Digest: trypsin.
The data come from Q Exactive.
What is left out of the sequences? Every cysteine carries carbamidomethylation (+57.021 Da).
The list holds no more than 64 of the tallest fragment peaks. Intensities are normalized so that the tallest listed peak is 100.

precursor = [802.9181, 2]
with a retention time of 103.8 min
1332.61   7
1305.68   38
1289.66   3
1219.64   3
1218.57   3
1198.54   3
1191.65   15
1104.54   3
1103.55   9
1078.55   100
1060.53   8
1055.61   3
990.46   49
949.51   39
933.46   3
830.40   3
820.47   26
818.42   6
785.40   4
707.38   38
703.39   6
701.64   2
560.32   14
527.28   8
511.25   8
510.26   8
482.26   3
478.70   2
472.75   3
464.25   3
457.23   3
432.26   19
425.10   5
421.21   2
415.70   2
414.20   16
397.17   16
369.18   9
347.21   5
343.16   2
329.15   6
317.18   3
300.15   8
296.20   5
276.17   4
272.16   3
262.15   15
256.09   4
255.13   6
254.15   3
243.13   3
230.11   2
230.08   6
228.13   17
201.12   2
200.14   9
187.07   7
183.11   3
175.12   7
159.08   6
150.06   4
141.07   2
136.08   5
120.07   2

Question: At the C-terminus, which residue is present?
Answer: It is arginine (R).

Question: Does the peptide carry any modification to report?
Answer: Reportable modification: yes; deamidation on N1.

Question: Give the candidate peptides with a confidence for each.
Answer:
1) N(deam)AINIEELFQGISR [95%]

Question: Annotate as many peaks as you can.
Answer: a2 (159.08) | y1 (175.12) | int(IS-H2O) (183.11) | b2 (187.07) | int(IN-CO) (200.14) | int(IS) (201.12) | int(IN) (228.13) | int(IE) (243.13) | y2 (262.15) | a3 (272.16) | b3 (300.15) | b4-NH3 (397.17) | b4 (414.20) | y4 (432.26) | b5-NH3 (510.26) | b5 (527.28) | y5 (560.32) | y6 (707.38) | y7 (820.47) | y8 (949.51) | y9 (1078.55) | y10 (1191.65) | y11 (1305.68)

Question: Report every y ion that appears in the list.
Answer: y1, y2, y4, y5, y6, y7, y8, y9, y10 and y11.